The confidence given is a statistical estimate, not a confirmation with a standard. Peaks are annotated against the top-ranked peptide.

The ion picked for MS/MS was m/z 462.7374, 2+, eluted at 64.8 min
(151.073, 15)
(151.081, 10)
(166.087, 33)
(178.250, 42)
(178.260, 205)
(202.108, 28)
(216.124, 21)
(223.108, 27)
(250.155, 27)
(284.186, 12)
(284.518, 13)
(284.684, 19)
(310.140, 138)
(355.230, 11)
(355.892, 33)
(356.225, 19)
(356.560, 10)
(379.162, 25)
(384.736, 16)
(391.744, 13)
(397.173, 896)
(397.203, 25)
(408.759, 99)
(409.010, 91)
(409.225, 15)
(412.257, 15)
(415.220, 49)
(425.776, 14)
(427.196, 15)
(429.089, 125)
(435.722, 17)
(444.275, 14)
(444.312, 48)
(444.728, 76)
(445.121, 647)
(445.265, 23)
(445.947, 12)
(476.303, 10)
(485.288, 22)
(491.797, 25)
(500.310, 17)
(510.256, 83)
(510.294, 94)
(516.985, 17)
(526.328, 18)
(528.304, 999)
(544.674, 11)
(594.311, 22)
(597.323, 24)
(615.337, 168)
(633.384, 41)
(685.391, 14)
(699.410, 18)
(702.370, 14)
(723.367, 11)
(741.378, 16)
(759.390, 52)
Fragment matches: 166.09: y1 +F, 223.11: y2 +G, 310.14: y3 +S, 397.17: y4 +S, 510.26: y5 +L, 415.22: b4, 528.30: b5 +L, 615.34: b6 +S, 702.37: b7 +S, 759.39: b8 +G, 379.16: y4-H2O, 510.29: b5-H2O, 597.32: b6-H2O, 741.38: b8-H2O, 500.31: a5
Peptide call: ETALLSSGF [0.99]
Modifications: none; Molecular formula: C41H65N9O15; Error: +0.3 ppm; Explained intensity: 58%; Observed mass: 923.460 Da

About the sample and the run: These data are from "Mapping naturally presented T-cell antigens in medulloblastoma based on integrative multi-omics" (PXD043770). Material from Homo sapiens was analysed. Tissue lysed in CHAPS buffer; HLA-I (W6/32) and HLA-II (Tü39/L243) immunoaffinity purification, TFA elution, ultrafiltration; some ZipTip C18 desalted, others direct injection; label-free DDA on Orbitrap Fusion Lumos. The sample: material: brain tumor tissue; clinical group: medulloblastoma; extract: HLA class I immunoprecipitation (W6/32). Digestion protocol: none (no protease). Spectra were acquired by CID fragmentation; the instrument was Orbitrap Fusion Lumos.